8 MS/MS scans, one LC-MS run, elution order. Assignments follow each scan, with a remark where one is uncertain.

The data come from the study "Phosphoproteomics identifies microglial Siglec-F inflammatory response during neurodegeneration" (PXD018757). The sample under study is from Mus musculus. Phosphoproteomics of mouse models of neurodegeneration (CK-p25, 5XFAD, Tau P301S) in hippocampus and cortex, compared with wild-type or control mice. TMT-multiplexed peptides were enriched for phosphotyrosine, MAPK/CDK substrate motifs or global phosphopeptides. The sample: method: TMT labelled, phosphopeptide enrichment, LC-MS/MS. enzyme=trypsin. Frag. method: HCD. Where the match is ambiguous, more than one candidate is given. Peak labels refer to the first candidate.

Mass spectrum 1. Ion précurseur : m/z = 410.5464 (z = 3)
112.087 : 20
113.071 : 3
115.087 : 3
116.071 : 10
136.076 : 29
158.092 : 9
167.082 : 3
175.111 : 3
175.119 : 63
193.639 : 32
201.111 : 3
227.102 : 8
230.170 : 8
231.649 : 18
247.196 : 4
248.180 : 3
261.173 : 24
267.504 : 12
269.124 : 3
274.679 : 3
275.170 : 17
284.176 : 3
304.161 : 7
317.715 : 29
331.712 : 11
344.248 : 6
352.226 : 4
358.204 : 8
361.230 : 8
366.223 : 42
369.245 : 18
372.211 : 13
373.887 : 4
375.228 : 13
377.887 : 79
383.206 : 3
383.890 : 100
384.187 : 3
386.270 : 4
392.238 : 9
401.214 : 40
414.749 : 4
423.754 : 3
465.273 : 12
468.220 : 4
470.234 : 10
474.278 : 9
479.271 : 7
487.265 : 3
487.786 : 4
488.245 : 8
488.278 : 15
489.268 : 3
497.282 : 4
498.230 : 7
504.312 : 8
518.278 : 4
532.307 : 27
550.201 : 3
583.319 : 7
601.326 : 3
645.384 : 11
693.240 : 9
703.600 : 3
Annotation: y1 = 175.119; y2 = 304.161; y3 = 401.214; y3²⁺ = 201.111; b1 = 386.270; b1²⁺ = 193.639; b2²⁺ = 275.170; b3²⁺ = 331.712; y1-NH3 = 158.092; y3-H2O = 383.206; y3-NH3 = 384.187; y4-H3PO4 = 470.234; y4-H2O = 550.201; y5-H3PO4 = 583.319; b2-NH3 = 532.307; b4-H3PO4²⁺ = 366.223; b5-H3PO4²⁺ = 414.749; b6-H3PO4²⁺ = 479.271; prec-H3PO4³⁺ = 377.887; internal PE = 227.102; imm(R-NH3) = 112.087; imm(Y) = 136.076; tag ion = 230.170
Peptide candidates:
#1 [+229.1629]-RYLS[+79.9663]PER (99%)
Residues whose order the peaks leave open: none

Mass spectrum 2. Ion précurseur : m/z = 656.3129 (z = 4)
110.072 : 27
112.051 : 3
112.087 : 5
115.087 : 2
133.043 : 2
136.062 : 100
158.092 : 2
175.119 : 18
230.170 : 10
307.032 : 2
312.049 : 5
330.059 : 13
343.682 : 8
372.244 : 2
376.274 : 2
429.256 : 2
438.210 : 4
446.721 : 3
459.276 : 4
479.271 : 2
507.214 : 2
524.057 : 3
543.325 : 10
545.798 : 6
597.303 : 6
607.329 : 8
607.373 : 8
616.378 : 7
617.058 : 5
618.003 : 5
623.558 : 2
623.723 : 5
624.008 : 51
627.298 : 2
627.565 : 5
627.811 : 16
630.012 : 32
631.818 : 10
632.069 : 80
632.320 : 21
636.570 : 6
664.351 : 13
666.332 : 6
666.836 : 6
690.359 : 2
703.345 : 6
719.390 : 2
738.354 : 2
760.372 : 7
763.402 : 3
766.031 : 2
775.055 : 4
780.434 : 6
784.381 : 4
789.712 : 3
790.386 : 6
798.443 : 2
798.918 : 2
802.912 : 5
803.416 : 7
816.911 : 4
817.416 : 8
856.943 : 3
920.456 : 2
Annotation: y1 = 175.119; y5²⁺ = 343.682; b5 = 690.359; b10²⁺ = 666.332; b12²⁺ = 760.372; b13²⁺ = 816.911; y1-NH3 = 158.092; y7-H3PO4²⁺ = 446.721; y10-H3PO4²⁺ = 597.303; y12-H3PO4²⁺ = 703.345; prec-H3PO4⁴⁺ = 631.818; imm(H) = 110.072; imm(R-NH3) = 112.087; imm(C(cam)) = 133.043; tag ion = 230.170; b10²⁺ iso1 = 666.836; b13²⁺ iso1 = 817.416
Peptide candidates:
#1 [+229.1629]-SASTNC[+57.0215]LRPDTSLHS[+79.9663]PERER (90%)
Residues whose order the peaks leave open: S1-N5, C6-D10, T11-S12, H14-S15, P16-E19

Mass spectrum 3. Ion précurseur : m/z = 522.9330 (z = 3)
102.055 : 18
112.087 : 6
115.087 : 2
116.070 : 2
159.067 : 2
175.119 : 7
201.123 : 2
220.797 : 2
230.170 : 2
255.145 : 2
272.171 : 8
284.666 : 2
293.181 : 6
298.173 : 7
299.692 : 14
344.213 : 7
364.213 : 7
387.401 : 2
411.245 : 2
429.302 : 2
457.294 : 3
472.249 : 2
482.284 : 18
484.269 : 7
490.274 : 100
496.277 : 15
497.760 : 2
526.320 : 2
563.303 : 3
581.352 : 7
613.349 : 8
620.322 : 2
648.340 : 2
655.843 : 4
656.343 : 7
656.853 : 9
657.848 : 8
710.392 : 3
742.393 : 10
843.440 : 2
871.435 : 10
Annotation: y1 = 175.119; y2 = 272.171; y5²⁺ = 299.692; y6²⁺ = 364.213; y8²⁺ = 472.249; b1 = 344.213; b2 = 457.294; y2-NH3 = 255.145; y3-NH3 = 411.245; y4-NH3 = 482.284; y5-NH3 = 581.352; y6-NH3 = 710.392; y10-H3PO4²⁺ = 563.303; b3-H3PO4 = 526.320; b4-H3PO4 = 613.349; b5-H3PO4 = 742.393; b6-H3PO4 = 871.435; a2 = 429.302; prec-H3PO4³⁺ = 490.274; imm(E) = 102.055; imm(R-NH3) = 112.087; tag ion = 230.170
Peptide candidates:
#1 [+229.1629]-NLS[+79.9663]SEEVARPR (95%)
Residues whose order the peaks leave open: S4-E5, V7-R9

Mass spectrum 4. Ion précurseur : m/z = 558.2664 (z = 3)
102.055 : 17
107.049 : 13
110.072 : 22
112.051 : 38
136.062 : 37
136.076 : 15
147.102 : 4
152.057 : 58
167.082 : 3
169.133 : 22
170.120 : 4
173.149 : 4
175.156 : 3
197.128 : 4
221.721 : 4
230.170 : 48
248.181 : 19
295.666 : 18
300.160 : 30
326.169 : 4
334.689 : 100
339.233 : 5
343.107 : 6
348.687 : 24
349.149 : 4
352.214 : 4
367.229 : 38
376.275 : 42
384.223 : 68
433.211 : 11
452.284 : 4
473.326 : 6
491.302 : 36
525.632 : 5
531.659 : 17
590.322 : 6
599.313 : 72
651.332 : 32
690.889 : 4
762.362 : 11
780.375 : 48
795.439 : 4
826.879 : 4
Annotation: y1 = 376.275; y2 = 491.302; y3 = 651.332; y3²⁺ = 326.169; y4 = 780.375; b1 = 367.229; b3²⁺ = 349.149; y4-H2O = 762.362; b3-H3PO4 = 599.313; b3-H3PO4²⁺ = 300.160; b4-H3PO4²⁺ = 348.687; b5-H3PO4 = 795.439; a1 = 339.233; internal PV-CO = 169.133; internal PV = 197.128; imm(E) = 102.055; imm(H) = 110.072; imm(Y) = 136.076; tag ion = 230.170
Peptide candidates:
#1 [+229.1629]-HYS[+79.9663]PVEC[+57.0215]DK[+229.1629] (99%)
Residues whose order the peaks leave open: Y2-S3, P4-V5

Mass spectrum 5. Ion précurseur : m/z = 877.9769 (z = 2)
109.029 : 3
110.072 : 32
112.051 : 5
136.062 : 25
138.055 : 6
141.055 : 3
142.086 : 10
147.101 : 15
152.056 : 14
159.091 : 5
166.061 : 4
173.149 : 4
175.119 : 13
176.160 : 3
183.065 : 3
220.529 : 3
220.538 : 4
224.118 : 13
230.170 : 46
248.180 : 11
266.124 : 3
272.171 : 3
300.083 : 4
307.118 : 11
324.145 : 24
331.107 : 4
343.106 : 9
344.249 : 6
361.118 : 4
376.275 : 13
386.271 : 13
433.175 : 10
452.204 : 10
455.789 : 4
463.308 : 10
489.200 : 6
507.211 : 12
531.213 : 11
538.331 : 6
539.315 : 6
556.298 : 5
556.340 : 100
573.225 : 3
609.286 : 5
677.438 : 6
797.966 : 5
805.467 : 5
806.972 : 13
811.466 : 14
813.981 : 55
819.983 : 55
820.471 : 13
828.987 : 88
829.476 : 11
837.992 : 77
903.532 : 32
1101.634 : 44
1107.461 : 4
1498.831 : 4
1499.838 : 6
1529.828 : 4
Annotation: y1 = 376.275; y2 = 463.308; y4 = 677.438; y6 = 903.532; y8 = 1101.634; b1 = 386.271; b3-H3PO4 = 556.340; prec-H3PO4²⁺ = 828.987; tag ion = 230.170
Peptide candidates:
#1 [+229.1629]-RST[+79.9663]PTPELTSK[+229.1629] (90%)
#2 [+229.1629]-RS[+79.9663]TPTPELTSK[+229.1629] (10%)
Residues whose order the peaks leave open: S2-T3, P4-T5, P6-E7, L8-T9

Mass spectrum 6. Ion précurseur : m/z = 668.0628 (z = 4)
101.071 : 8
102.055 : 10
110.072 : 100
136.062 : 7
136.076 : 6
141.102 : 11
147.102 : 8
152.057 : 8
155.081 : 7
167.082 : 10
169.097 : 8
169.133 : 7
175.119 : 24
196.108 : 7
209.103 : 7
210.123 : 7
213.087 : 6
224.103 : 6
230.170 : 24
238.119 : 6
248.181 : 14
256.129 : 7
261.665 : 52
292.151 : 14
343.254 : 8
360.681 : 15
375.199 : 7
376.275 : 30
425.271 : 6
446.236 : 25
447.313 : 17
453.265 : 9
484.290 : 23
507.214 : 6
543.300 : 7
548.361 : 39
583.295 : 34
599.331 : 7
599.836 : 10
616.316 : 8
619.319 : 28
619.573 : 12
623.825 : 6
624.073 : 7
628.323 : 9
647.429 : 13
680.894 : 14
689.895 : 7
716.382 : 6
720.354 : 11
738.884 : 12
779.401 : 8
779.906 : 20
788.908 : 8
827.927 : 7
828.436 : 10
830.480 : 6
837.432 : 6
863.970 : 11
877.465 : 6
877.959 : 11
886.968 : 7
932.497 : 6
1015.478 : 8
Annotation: y1 = 175.119; y3 = 375.199; y4 = 446.236; y5 = 583.295; y5²⁺ = 292.151; y6 = 720.354; y6²⁺ = 360.681; b1 = 343.254; b10-H3PO4²⁺ = 599.331; b12-H3PO4²⁺ = 716.382; imm(E) = 102.055; imm(H) = 110.072; imm(Y) = 136.076; tag ion = 230.170; b10-H3PO4²⁺ iso1 = 599.836
Peptide candidates:
#1 [+229.1629]-LS[+79.9663]YAGGRPPSYAGS[+79.9663]PVHHAAER (25%)
#2 [+229.1629]-LSYAGGRPPS[+79.9663]YAGS[+79.9663]PVHHAAER (25%)
#3 [+229.1629]-LS[+79.9663]YAGGRPPSY[+79.9663]AGSPVHHAAER (15%)
#4 [+229.1629]-LSYAGGRPPS[+79.9663]Y[+79.9663]AGSPVHHAAER (10%)

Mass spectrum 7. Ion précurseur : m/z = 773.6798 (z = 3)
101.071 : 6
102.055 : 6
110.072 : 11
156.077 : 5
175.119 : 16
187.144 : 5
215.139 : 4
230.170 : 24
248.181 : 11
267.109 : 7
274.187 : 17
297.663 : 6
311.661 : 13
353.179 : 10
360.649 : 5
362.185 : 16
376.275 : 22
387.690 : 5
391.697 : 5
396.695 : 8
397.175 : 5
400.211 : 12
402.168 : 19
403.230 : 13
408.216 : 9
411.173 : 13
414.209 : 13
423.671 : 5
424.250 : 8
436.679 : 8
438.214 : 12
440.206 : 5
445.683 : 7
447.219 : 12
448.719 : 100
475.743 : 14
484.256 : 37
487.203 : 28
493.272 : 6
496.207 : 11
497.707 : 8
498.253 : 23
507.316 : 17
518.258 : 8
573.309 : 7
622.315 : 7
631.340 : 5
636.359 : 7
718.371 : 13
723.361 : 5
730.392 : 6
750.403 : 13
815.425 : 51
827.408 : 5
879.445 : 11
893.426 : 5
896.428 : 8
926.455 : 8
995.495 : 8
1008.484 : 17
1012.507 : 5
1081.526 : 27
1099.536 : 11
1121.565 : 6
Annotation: y1 = 175.119; y2 = 274.187; y3 = 403.230; y4 = 518.258; y5 = 631.340; y6 = 718.371; y7 = 815.425; y7²⁺ = 408.216; b2 = 424.250; b4²⁺ = 360.649; b5²⁺ = 411.173; y8-NH3 = 926.455; y9-H2O = 1012.507; y10-H2O = 1099.536; b3-H3PO4 = 493.272; b4-H3PO4 = 622.315; b4-H3PO4²⁺ = 311.661; b5-H3PO4 = 723.361; b5-H3PO4²⁺ = 362.185; b5-H2O²⁺ = 402.168; b6-H3PO4²⁺ = 445.683; b7-H3PO4²⁺ = 496.207; imm(Q) = 101.071; imm(E) = 102.055; imm(H) = 110.072; tag ion = 230.170
Peptide candidates:
#1 [+229.1629]-GHS[+79.9663]ETS[+79.9663]TLSSQPSIDEVR (80%)
#2 [+229.1629]-GHS[+79.9663]ETSTLSS[+79.9663]QPSIDEVR (10%)
#3 [+229.1629]-GHS[+79.9663]ETST[+79.9663]LSSQPSIDEVR (5%)

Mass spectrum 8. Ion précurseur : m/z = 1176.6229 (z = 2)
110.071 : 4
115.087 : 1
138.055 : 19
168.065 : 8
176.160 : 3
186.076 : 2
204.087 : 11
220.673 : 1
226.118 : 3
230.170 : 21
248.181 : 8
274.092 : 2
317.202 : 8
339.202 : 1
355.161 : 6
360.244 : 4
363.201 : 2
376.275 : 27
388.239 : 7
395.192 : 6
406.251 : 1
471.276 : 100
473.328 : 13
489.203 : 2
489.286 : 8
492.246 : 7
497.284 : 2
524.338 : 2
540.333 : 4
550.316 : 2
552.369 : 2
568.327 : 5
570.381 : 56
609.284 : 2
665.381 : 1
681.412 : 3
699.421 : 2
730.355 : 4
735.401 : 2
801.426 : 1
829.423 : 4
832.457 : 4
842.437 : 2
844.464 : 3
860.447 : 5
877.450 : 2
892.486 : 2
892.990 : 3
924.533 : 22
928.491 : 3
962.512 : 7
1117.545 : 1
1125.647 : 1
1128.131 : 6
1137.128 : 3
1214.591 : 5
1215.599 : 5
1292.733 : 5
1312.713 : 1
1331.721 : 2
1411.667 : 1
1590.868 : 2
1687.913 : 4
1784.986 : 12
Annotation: y1 = 376.275; y2 = 473.328; y3 = 570.381; y4 = 699.421; y6 = 924.533; y10 = 1292.733; y15²⁺ = 892.486; b1 = 317.202; b2 = 388.239; y3-H2O = 552.369; y4-H2O = 681.412; b3-H3PO4 = 471.276; b4-H3PO4 = 568.327; b5-H3PO4 = 665.381; b8-H3PO4 = 962.512; a2 = 360.244; internal PQ = 226.118; internal LPQ = 339.202; internal PQE = 355.161; internal PPPA = 363.201; internal PPAE = 395.192; internal PPPAE = 492.246; tag ion = 230.170; y15²⁺ iso1 = 892.990
Peptide candidates:
#1 [+229.1629]-SAT[+79.9663]PPPAEPASLPQEPPK[+229.1629] (99%)
Residues whose order the peaks leave open: P4-E8, P9-L12, P13-Q14